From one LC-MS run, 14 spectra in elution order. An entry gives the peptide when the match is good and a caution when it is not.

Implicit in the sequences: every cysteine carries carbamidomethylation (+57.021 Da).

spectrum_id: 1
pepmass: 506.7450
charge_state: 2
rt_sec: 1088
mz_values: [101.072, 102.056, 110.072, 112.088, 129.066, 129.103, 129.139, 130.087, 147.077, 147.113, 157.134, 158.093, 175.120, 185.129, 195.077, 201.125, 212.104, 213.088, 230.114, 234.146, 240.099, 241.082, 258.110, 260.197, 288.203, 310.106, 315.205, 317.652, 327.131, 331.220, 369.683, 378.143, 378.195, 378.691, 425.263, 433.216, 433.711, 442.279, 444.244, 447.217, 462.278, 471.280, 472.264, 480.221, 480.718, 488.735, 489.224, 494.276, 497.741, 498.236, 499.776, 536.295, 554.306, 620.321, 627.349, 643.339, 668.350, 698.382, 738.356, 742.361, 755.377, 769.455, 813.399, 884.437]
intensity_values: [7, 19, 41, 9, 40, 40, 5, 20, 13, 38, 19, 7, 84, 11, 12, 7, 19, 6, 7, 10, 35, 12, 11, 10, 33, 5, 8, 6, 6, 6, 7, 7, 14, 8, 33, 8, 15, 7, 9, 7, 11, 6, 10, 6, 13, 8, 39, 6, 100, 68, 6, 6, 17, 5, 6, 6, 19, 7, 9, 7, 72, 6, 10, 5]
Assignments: 175.12: y1, 288.20: y2, 425.26: y3, 554.31: y4, 668.35: y5, 755.38: y6, 378.20: y6(2+), 258.11: b2, 158.09: y1-NH3, 536.30: y4-H2O, 738.36: y6-NH3, 369.68: y6-NH3(2+), 433.71: y7-H2O(2+), 240.10: b2-H2O, 241.08: b2-NH3, 327.13: b3-H2O, 101.07: a1, 230.11: a2, 497.74: prec-H2O(2+), 498.24: prec-NH3(2+), 102.06: E immonium, 110.07: H immonium, 112.09: R-NH3 immonium
Call: QQ[+0.9840]SNEHLR [80%]; Q[+0.9840]QSNEHLR [20%]

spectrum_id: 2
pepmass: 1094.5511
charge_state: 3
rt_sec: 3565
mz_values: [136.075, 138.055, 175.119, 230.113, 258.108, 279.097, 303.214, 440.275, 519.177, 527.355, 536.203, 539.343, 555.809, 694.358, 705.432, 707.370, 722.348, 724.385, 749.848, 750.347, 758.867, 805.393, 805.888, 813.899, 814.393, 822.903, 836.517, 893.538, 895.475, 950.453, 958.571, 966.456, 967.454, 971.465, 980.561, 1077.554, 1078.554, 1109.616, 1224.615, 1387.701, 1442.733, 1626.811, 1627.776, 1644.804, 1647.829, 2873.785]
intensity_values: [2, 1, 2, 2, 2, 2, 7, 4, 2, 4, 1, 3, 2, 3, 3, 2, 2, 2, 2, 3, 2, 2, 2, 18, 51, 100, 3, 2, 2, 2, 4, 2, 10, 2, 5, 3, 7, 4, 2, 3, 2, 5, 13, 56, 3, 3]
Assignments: 303.21: y2, 440.28: y3, 539.34: y4, 836.52: y7, 893.54: y8, 980.56: y9, 1109.62: y10, 1224.62: y11, 1387.70: y12, 694.36: y12(2+), 758.87: y13(2+), 1644.80: y14, 822.90: y14(2+), 750.35: y13-NH3(2+), 1626.81: y14-H2O, 1627.78: y14-NH3, 813.90: y14-H2O(2+), 814.39: y14-NH3(2+), 230.11: internal QE-CO, 258.11: internal QE, 279.10: internal YD, 536.20: internal QEYD, 136.08: Y immonium
Call: LASLSTFQQM[+15.9949]WISKQEYDESGPSIVHRK [90%]
Calculated monoisotopic mass: 3280.6187 Da; Intensity explained: 82%; Residues whose order the peaks leave open: L1-K14, P22-I24, R27-K28

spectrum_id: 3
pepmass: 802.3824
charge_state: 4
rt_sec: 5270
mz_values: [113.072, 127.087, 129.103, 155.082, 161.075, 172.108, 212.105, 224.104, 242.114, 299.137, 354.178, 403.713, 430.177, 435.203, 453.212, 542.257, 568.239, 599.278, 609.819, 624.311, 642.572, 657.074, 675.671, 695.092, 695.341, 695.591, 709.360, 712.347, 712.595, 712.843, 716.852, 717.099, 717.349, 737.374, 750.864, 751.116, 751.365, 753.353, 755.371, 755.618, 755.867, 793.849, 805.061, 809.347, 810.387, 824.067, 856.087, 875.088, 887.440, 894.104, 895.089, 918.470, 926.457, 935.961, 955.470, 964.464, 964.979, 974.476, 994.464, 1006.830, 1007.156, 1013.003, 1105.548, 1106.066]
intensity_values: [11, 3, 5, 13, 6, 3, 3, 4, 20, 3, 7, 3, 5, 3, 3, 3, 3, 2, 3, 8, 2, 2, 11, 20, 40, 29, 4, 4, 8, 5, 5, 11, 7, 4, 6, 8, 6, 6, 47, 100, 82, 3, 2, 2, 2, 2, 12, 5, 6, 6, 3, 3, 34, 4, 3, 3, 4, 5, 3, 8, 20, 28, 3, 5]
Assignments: 918.47: y10, 609.82: y13(2+), 810.39: y17(2+), 887.44: y19(2+), 935.96: y20(2+), 624.31: y20(3+), 964.46: y21(2+), 1013.00: y22(2+), 675.67: y22(3+), 1105.55: y24(2+), 737.37: y24(3+), 856.09: y28(3+), 875.09: y29(3+), 894.10: y30(3+), 926.46: y31(3+), 955.47: y32(3+), 974.48: y33(3+), 1006.83: y34(3+), 755.37: y34(4+), 430.18: b5, 161.08: a2, 212.11: internal PGG, 224.10: internal PGS-H2O, 242.11: internal PGS, 299.14: internal GSPG, 453.21: internal PGSPGG, 542.26: internal PGSDGK, 755.62: y34(4+) 13C, 755.87: y34(4+) 13C2, 1007.16: y34(3+) 13C
Call: GMPGSPGGPGSDGKPGPPGSQGESGRPGPPGPSGPR [90%]
Calculated monoisotopic mass: 3205.4959 Da; Intensity explained: 65%; Residues whose order the peaks leave open: G1-M2, P9-D12, G13-K14, P18-G19, S20-E23, S24-R26, P27-R36

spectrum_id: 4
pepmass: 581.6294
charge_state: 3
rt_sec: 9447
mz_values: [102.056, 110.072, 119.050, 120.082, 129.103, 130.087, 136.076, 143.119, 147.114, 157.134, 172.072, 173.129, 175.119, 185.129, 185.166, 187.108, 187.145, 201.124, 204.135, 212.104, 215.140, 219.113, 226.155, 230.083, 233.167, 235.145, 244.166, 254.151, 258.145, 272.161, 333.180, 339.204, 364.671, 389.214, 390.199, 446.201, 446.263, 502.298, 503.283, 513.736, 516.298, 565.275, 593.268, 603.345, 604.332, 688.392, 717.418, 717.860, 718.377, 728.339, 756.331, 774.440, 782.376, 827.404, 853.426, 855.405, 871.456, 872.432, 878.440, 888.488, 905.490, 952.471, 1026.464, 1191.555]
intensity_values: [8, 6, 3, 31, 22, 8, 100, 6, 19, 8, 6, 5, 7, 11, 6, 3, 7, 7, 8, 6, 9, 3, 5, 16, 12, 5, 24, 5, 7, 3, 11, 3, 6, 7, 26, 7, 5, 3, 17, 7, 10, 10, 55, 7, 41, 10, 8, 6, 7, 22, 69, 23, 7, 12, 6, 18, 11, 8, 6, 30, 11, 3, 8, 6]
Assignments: 147.11: y1, 333.18: y3, 390.20: y4, 503.28: y5, 604.33: y6, 717.42: y7, 774.44: y8, 888.49: y9, 446.20: b4, 593.27: b5, 756.33: b6, 855.41: b7, 1026.46: b9, 513.74: b9(2+), 129.10: y1-H2O, 130.09: y1-NH3, 258.15: y2-H2O, 871.46: y9-NH3, 565.28: a5, 728.34: a6, 827.40: a7, 172.07: internal NG, 187.15: internal LT-CO, 215.14: internal LT, 254.15: internal GLT-H2O, 272.16: internal GLT, 120.08: F immonium, 136.08: Y immonium
Call: DRSSFYVNGLTLGGQ[+0.9840]K [99%]
Calculated monoisotopic mass: 1741.8635 Da; Intensity explained: 69%; Residues whose order the peaks leave open: D1-S4, G14-Q15

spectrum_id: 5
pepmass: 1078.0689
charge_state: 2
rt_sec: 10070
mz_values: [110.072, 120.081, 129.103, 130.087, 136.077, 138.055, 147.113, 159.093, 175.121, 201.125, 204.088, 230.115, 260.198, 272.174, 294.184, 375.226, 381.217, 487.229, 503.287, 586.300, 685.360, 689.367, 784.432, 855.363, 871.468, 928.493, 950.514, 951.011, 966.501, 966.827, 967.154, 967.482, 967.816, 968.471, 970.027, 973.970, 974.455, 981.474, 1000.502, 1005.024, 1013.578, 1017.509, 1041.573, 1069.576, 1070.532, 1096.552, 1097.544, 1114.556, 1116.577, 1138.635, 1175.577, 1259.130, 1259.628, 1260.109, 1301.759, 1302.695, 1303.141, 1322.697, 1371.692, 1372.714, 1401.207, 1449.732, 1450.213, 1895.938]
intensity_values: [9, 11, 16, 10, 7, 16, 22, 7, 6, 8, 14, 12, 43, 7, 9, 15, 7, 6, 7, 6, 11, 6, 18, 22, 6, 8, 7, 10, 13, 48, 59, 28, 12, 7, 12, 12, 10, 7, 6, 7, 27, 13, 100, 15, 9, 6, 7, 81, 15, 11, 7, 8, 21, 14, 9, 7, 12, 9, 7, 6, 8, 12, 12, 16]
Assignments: 147.11: y1, 260.20: y2, 375.23: y3, 503.29: y4, 689.37: y5, 1017.51: y9, 1114.56: y10, 1371.69: y13, 970.03: y18(2+), 487.23: b4, 586.30: b5, 685.36: b6, 784.43: b7, 871.47: b8, 928.49: b9, 1041.57: b10, 1138.64: b11, 1322.70: b13, 1895.94: b18, 1005.02: b19(2+), 129.10: y1-H2O, 130.09: y1-NH3, 1096.55: y10-H2O, 1097.54: y10-NH3, 1449.73: b15-NH3, 1013.58: a10, 159.09: W immonium
Call: SENRVVVSGLPPSGSWQDLK [99%]
Calculated monoisotopic mass: 2154.1069 Da; Intensity explained: 50%; Residues whose order the peaks leave open: S1-E2, N3-R4, P12-S13, G14-S15

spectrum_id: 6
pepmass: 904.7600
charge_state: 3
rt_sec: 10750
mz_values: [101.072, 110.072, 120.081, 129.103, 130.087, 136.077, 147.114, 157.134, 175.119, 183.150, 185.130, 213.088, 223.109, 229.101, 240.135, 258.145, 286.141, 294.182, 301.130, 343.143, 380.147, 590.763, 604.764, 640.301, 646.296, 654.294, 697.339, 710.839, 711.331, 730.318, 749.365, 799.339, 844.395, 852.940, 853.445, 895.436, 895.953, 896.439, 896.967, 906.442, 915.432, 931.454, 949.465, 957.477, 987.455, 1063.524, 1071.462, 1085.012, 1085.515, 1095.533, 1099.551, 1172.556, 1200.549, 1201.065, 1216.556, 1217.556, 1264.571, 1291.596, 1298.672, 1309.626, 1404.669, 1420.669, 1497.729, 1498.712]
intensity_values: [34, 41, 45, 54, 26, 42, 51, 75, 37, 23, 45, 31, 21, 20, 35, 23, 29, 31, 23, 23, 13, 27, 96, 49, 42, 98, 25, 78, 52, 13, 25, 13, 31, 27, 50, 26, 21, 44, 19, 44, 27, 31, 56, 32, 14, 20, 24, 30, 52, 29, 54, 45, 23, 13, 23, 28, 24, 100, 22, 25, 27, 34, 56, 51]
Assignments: 147.11: y1, 294.18: y2, 949.47: y8, 1063.52: y9, 1291.60: y11, 646.30: y11(2+), 1404.67: y12, 1085.01: y18(2+), 185.13: b2, 640.30: b6, 1071.46: b9, 604.76: b10(2+), 654.29: b11(2+), 1420.67: b12, 710.84: b12(2+), 987.46: b17(2+), 129.10: y1-H2O, 130.09: y1-NH3, 931.45: y8-H2O, 1200.55: b21-H2O(2+), 157.13: a2, 213.09: internal DP, 229.10: internal PM, 343.14: internal PMN, 110.07: H immonium, 120.08: F immonium, 1085.52: y18(2+) 13C
Call: ALENDPDCRHVIPMNPNTDDLFK picked at isotope +1 [90%]
Calculated monoisotopic mass: 2710.2479 Da; Intensity explained: 52%; Residues whose order the peaks leave open: A1-L2, E3-D5, D7-R9, P13-M14, P16-N17, T18-L21

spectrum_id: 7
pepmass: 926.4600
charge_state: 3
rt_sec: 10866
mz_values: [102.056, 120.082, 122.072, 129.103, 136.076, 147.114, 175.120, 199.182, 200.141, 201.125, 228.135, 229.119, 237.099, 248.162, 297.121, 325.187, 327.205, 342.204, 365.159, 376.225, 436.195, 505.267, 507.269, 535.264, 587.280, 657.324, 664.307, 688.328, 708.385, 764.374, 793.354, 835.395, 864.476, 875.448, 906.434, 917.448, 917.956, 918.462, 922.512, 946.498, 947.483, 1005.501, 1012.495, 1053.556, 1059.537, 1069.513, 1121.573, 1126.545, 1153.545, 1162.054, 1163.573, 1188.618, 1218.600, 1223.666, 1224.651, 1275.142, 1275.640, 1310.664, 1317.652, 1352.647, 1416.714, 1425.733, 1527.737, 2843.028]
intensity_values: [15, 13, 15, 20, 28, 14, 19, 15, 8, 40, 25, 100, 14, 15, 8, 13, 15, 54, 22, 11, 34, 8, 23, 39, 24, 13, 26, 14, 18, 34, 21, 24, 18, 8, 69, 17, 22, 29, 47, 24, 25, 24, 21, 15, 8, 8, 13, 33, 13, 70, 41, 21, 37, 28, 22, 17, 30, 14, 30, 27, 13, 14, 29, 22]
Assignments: 175.12: y1, 587.28: y5, 688.33: y6, 835.40: y7, 906.43: y8, 1005.50: y9, 1352.65: y12, 947.48: y17(2+), 1069.51: y19(2+), 1126.55: y20(2+), 1162.05: y21(2+), 1218.60: y22(2+), 1275.14: y23(2+), 229.12: b2, 342.20: b3, 1425.73: b13, 1153.55: y21-NH3(2+), 201.13: a2, 102.06: E immonium, 120.08: F immonium, 136.08: Y immonium, 1275.64: y23(2+) 13C
Call: VEIIANDQ[+0.9840]GNRITPSYVAFTPEGER [90%]
Calculated monoisotopic mass: 2776.3668 Da; Intensity explained: 45%; Residues whose order the peaks leave open: V1-E2, D7-Q8, G9-T13, P14-Y16, P21-E24

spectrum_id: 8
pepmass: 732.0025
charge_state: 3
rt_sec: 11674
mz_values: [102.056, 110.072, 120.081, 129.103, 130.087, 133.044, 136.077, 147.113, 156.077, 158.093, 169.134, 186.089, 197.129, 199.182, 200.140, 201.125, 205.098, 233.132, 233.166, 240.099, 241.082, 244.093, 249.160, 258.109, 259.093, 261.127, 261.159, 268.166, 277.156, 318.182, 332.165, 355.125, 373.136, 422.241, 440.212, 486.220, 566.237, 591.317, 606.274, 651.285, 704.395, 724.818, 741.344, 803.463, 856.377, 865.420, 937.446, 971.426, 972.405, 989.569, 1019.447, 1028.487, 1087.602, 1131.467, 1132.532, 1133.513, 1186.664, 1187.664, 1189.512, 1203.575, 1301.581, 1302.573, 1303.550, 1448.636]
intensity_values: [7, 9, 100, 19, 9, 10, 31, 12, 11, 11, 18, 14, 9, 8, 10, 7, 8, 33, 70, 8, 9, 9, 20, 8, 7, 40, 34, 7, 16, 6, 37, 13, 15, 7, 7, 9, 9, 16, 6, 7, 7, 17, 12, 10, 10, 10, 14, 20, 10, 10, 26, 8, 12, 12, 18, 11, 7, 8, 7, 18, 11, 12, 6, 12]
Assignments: 147.11: y1, 606.27: y5, 971.43: y8, 486.22: y8(2+), 1131.47: y9, 566.24: y9(2+), 1301.58: y11, 651.29: y11(2+), 1448.64: y12, 724.82: y12(2+), 261.16: b2, 129.10: y1-H2O, 130.09: y1-NH3, 856.38: y7-H2O, 233.17: a2, 318.18: internal IFG, 355.13: internal QEN[+0.9840]-H2O, 373.14: internal QEN[+0.9840], 102.06: E immonium, 110.07: H immonium, 120.08: F immonium, 133.04: C(cam) immonium, 1302.57: y11 13C
Call: FIQEN[+0.9840]IFGICPHMTEDNK [60%]; FIQ[+0.9840]ENIFGICPHMTEDNK [25%]; FIQENIFGICPHMTEDNK picked at isotope +1 [5%]

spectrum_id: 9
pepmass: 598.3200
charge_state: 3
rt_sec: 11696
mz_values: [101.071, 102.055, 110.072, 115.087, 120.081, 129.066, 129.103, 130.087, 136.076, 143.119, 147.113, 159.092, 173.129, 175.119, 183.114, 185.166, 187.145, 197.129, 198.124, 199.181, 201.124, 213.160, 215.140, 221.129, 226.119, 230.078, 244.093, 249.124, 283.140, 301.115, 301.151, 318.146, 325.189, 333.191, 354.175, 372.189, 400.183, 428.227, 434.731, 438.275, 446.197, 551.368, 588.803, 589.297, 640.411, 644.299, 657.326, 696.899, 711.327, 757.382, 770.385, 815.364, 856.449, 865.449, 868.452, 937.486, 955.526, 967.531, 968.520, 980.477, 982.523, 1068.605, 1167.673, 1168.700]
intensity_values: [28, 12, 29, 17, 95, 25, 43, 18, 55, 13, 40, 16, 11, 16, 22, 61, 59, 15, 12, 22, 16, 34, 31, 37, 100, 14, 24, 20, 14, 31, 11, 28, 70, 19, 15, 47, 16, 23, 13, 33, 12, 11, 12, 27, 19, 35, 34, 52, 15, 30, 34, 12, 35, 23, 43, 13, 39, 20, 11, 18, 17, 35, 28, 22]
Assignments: 147.11: y1, 428.23: y4, 644.30: y6, 757.38: y7, 856.45: y8, 955.53: y9, 1068.61: y10, 1167.67: y11, 696.90: y13(2+), 129.07: b2, 244.09: b3, 301.12: b4, 400.18: b5, 129.10: y1-H2O, 130.09: y1-NH3, 354.18: y3-NH3, 101.07: a2, 372.19: a5, 230.08: internal GDG, 325.19: internal VPQ, 438.28: internal PQVI, 110.07: H immonium
Call: AGDGVPQVIVVLTDGHSK picked at isotope +1 [80%]; AGDGVPQ[+0.9840]VIVVLTDGHSK [10%]

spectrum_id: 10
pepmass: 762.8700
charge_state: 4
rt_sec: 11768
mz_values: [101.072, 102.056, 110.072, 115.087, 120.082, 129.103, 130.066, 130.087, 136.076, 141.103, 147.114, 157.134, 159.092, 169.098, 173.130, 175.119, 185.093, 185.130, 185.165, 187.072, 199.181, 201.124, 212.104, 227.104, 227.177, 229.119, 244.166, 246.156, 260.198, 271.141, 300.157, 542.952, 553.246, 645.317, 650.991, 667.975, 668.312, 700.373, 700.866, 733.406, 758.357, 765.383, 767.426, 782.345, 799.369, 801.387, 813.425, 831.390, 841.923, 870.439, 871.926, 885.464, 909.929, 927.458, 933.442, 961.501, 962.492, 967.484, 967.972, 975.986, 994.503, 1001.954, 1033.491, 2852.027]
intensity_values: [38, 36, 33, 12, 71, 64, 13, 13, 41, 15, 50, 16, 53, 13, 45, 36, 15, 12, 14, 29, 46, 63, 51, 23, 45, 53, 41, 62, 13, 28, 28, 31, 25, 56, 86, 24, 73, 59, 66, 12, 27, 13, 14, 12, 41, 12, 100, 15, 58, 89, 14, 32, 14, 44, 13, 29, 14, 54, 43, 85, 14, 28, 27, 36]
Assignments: 175.12: y1, 246.16: y2, 700.37: y13(2+), 813.43: y15(2+), 841.92: y16(2+), 870.44: y17(2+), 927.46: y18(2+), 975.99: y19(2+), 650.99: y19(3+), 1033.49: y20(2+), 229.12: b2, 300.16: b3, 799.37: b7, 967.48: y19-NH3(2+), 782.35: b7-NH3, 201.12: a2, 157.13: internal LA-CO, 185.13: internal LA, 187.07: internal DA, 212.10: internal PN, 227.10: internal PE, 271.14: internal AAQ, 101.07: Q immonium, 102.06: E immonium, 159.09: W immonium
Call: IDAAQNWLADPNGGPEGEEQIRGALAEAR [90%]
Calculated monoisotopic mass: 3047.4697 Da; Intensity explained: 51%; Residues whose order the peaks leave open: I1-D2, A4-W7, L8-A9, P15-E16, G17-E27

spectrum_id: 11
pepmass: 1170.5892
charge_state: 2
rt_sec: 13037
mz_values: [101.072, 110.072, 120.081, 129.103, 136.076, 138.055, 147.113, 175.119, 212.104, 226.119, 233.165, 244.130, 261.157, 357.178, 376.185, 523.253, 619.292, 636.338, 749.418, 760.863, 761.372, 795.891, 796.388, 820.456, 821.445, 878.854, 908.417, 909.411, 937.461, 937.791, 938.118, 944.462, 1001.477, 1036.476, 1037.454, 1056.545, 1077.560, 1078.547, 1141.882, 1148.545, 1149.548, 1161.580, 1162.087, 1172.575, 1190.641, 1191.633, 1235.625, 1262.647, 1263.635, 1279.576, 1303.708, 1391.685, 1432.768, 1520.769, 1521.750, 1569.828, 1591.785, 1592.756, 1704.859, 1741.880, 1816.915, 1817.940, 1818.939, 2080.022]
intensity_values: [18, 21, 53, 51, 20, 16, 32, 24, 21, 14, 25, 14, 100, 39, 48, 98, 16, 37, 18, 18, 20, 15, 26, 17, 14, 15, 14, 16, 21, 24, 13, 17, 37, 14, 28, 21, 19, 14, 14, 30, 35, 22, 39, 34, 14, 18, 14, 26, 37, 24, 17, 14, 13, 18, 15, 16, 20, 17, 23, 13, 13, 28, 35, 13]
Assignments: 147.11: y1, 261.16: y2, 376.19: y3, 523.25: y4, 636.34: y5, 749.42: y6, 820.46: y7, 1078.55: y9, 1191.63: y10, 1432.77: y12, 1569.83: y13, 1741.88: y15, 1056.55: y18(2+), 357.18: b3, 908.42: b8, 1036.48: b9, 1149.55: b10, 1262.65: b11, 1391.69: b12, 760.86: b13(2+), 1591.79: b14, 796.39: b14(2+), 1704.86: b15, 1817.94: b16, 2080.02: b18, 129.10: y1-H2O, 244.13: y2-NH3, 1161.58: prec-H2O(2+), 1162.09: prec-NH3(2+), 101.07: Q immonium, 110.07: H immonium, 120.08: F immonium, 1818.94: b16 13C
Call: IDQLEGDHQLIQ[+0.9840]EALIFDNK [98%]
Calculated monoisotopic mass: 2339.1645 Da; Intensity explained: 61%; Residues whose order the peaks leave open: I1-D2, L4-E5, G6-D7

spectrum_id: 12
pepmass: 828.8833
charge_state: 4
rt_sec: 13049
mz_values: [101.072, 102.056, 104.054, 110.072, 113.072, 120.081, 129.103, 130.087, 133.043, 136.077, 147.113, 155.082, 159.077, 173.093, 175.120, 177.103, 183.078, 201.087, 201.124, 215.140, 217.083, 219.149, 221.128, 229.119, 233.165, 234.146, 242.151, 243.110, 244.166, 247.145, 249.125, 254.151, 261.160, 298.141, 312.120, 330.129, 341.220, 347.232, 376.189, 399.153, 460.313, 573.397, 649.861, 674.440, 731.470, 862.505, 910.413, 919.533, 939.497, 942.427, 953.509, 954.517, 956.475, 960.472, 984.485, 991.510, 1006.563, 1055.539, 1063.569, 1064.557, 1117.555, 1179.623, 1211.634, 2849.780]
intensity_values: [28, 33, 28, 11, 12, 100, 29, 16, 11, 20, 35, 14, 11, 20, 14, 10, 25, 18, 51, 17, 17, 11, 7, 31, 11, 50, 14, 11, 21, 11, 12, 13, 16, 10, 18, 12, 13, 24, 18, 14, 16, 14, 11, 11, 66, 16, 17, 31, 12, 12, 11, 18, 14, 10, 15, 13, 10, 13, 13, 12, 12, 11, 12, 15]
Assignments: 147.11: y1, 234.15: y2, 347.23: y3, 460.31: y4, 573.40: y5, 674.44: y6, 731.47: y7, 862.51: y8, 919.53: y9, 1006.56: y10, 1063.57: y11, 201.09: b2, 330.13: b3, 129.10: y1-H2O, 130.09: y1-NH3, 183.08: b2-H2O, 312.12: b3-H2O, 399.15: b4-H2O, 102.06: a1, 173.09: a2, 159.08: internal GT, 201.12: internal SL, 215.14: internal LT, 217.08: internal ES, 242.15: internal QL, 101.07: Q immonium, 104.05: M immonium, 110.07: H immonium, 120.08: F immonium, 133.04: C(cam) immonium
Call: EAESCDCLQ[+0.9840]GFQLTHSLGGGTGSGMGTLLLSK [25%]; EAESCDCLQ[+0.9840]GFQLTHSLGGGTGSGMGTLLISK [25%]; EAESCDCLQGFQ[+0.9840]LTHSLGGGTGSGMGTLLLSK [20%]; EAESCDCLQGFQLTHSLGGGTGSGMGTLLLSK picked at isotope +1 [15%]

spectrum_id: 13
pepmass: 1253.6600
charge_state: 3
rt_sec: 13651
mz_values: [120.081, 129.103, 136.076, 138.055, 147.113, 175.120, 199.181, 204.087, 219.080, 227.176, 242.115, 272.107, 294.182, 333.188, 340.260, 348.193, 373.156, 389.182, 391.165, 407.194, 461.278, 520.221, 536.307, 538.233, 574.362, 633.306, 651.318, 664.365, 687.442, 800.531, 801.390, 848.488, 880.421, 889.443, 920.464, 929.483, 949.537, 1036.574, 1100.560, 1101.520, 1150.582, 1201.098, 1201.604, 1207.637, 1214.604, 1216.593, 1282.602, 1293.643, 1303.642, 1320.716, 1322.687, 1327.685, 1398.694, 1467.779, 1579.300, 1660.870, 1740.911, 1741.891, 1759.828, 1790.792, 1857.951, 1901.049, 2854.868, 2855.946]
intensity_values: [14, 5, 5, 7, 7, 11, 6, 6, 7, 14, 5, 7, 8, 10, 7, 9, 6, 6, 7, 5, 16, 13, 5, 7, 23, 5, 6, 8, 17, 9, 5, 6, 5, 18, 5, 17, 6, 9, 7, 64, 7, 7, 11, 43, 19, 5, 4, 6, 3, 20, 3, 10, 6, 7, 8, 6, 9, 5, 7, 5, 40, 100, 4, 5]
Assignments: 147.11: y1, 294.18: y2, 536.31: y4, 664.37: y5, 848.49: y7, 949.54: y8, 1036.57: y9, 1207.64: y11, 1320.72: y12, 1467.78: y13, 1857.95: y17, 929.48: y17(2+), 348.19: b6(2+), 1660.87: b15, 129.10: y1-H2O, 920.46: y17-H2O(2+), 391.17: internal MAST, 407.19: internal ASTF, 120.08: F immonium
Call: [+43.0058]-PNNVKVAVCDIPPRGLKMASTFIGNSTAIQELFK [90%]
Calculated monoisotopic mass: 3757.9648 Da; Intensity explained: 30%; Residues whose order the peaks leave open: P1-V6, A7-G15, L16-K17, M18-T21, G24-N25, A28-I29, E31-L32

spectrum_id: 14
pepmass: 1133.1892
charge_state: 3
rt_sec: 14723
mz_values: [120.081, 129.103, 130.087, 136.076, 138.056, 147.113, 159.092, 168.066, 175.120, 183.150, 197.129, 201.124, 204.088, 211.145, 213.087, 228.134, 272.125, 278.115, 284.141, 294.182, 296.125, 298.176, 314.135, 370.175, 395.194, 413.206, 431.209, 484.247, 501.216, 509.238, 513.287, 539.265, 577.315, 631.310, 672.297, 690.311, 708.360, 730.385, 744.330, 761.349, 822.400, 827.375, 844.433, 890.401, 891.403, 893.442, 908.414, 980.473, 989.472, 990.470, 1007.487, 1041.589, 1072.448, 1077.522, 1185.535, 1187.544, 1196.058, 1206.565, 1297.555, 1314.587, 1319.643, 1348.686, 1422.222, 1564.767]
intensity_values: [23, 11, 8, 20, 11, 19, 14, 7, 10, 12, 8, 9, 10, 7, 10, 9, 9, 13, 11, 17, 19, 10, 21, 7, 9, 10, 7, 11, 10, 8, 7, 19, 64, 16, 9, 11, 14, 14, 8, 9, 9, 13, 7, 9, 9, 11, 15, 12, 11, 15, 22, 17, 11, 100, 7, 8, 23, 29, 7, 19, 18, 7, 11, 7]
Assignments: 147.11: y1, 294.18: y2, 577.32: y4, 708.36: y5, 822.40: y6, 893.44: y7, 980.47: y8, 1077.52: y9, 539.27: y9(2+), 1206.57: y10, 1319.64: y11, 1196.06: y21(2+), 278.12: b2, 690.31: b6, 761.35: b7, 908.41: b8, 1007.49: b9, 129.10: y1-H2O, 130.09: y1-NH3, 1187.54: y21-NH3(2+), 672.30: b6-H2O, 890.40: b8-H2O, 989.47: b9-H2O, 183.15: internal PI-CO, 197.13: internal VP, 201.12: internal TV, 211.15: internal PI, 213.09: internal PD, 284.14: internal PW, 296.13: internal PDT-H2O, 298.18: internal PIS, 314.14: internal PDT, 370.18: internal PSAN, 413.21: internal PDTV, 431.21: internal PWF, 501.22: internal PSANM, 631.31: internal PDTVAF, 120.08: F immonium, 136.08: Y immonium, 159.09: W immonium, 891.40: b8-H2O 13C
Call: YNPDTVAFVPISGWNGDNMLEPSANMPWFK [99%]
Calculated monoisotopic mass: 3396.5584 Da; Intensity explained: 74%; Residues whose order the peaks leave open: Y1-N2, P3-V6, P10-M19, P27-W28

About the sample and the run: Species of origin: Homo sapiens. HLA class I peptidomes were profiled by immunoprecipitation and LC-MS/MS across several cancer cell lines and primary fibroblasts to examine how protein abundance and turnover shape antigen presentation. Peptides from multiple allelic binding specificities were identified, and binding motifs were determined. Recorded for this sample: material: cells; extract: HLA class I bound peptides (immunoprecipitation); fraction: SCX fraction 2. The spectra were recorded with HCD fragmentation.